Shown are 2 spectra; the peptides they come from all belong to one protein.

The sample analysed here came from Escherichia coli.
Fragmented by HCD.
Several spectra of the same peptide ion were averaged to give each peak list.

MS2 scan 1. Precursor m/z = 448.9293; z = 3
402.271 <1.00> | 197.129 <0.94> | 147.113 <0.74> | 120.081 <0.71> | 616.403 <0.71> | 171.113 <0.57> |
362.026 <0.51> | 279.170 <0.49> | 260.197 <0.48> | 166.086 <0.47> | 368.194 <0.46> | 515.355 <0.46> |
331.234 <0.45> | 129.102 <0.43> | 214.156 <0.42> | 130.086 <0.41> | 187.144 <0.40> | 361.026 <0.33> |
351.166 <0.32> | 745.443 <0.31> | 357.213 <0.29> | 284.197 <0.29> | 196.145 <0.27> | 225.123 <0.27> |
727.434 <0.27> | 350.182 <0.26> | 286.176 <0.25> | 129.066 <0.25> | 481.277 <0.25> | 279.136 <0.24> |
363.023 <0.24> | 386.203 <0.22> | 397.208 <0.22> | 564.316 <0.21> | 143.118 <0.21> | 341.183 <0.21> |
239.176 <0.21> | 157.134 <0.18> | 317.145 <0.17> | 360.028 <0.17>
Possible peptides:
1. QIGSLTETLAAIK | 99%
Fragment ions: y1-H2O at 129.10, y1-NH3 at 130.09, IG-CO internal at 143.12, y1 at 147.11, IG internal at 171.11, a2 at 214.16, b2-NH3 at 225.12, y2 at 260.20, TLA internal at 286.18, y3 at 331.23, TLAA internal at 357.21, b4-H2O at 368.19, b4 at 386.20, y4 at 402.27, b5-H2O at 481.28, y5 at 515.36, y6 at 616.40, y7-H2O at 727.43, y7 at 745.44

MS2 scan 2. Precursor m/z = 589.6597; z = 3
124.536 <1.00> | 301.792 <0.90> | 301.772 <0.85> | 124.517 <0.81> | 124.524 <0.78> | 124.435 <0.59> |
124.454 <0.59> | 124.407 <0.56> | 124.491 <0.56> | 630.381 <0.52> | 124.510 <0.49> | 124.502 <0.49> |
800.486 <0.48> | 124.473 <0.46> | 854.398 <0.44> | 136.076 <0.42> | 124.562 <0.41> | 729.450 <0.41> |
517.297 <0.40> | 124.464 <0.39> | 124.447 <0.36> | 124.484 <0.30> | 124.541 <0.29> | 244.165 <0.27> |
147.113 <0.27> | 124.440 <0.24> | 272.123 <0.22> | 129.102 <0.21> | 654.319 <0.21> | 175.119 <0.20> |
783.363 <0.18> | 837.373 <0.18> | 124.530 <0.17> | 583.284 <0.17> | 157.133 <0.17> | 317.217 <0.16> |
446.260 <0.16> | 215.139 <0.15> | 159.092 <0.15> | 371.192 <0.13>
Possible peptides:
1. PNLGSNAEALAVIAEAVK | 99%
Fragment ions: y1-H2O at 129.10, y1 at 147.11, AEA internal at 272.12, y3 at 317.22, AEAV internal at 371.19, y4 at 446.26, y5 at 517.30, b6 at 583.28, y6 at 630.38, b7 at 654.32, y7 at 729.45, b8 at 783.36, y8 at 800.49, b9-NH3 at 837.37, b9 at 854.40

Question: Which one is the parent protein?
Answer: Enolase (eno, P0A6P9).

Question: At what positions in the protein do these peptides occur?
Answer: PNLGSNAEALAVIAEAVK (214-231), QIGSLTETLAAIK (345-357).

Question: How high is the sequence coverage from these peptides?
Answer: 31/432 residues (7%).